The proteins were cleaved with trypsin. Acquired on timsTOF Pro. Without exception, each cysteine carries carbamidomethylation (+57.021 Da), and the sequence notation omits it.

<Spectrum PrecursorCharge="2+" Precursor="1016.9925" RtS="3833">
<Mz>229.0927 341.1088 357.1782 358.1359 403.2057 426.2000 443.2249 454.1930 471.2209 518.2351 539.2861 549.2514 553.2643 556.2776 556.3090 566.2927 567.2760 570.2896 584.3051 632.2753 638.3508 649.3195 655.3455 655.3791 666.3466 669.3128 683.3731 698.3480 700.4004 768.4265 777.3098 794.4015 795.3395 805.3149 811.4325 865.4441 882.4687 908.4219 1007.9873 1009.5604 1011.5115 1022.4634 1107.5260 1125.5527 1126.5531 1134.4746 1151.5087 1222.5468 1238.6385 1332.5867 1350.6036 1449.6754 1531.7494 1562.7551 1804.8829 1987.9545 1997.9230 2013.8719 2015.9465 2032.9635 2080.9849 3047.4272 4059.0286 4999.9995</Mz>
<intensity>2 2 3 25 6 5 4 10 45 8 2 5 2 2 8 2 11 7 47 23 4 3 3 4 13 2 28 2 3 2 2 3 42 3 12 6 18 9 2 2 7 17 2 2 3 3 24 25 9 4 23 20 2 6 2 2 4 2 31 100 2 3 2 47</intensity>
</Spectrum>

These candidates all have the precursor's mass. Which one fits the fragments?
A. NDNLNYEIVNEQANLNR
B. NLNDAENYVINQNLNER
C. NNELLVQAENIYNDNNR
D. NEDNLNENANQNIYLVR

It is C, NNELLVQAENIYNDNNR.

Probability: 0.99
What each peak is: 229.0927 b2+; 341.1088 b3-NH3+; 357.1782 internal NEL; 358.1359 b3+; 403.2057 y3+; 443.2249 a4+; 454.1930 b4-NH3+; 471.2209 b4+; 518.2351 y4+; 556.3090 a5+; 566.2927 b5-H2O+; 567.2760 b5-NH3+; 584.3051 b5+; 632.2753 y5+; 655.3791 a6+; 666.3466 b6-NH3+; 683.3731 b6+; 794.4015 b7-NH3+; 795.3395 y6+; 811.4325 b7+; 865.4441 b8-NH3+; 882.4687 b8+; 908.4219 y7+; 1007.9873 parent-H2O++; 1011.5115 b9+; 1022.4634 y8+; 1125.5527 b10+; 1134.4746 y9-NH3+; 1151.5087 y9+; 1222.5468 y10+; 1238.6385 b11+; 1332.5867 y11-H2O+; 1350.6036 y11+; 1449.6754 y12+; 1562.7551 y13+; 1804.8829 y15+; 2032.9635 parent+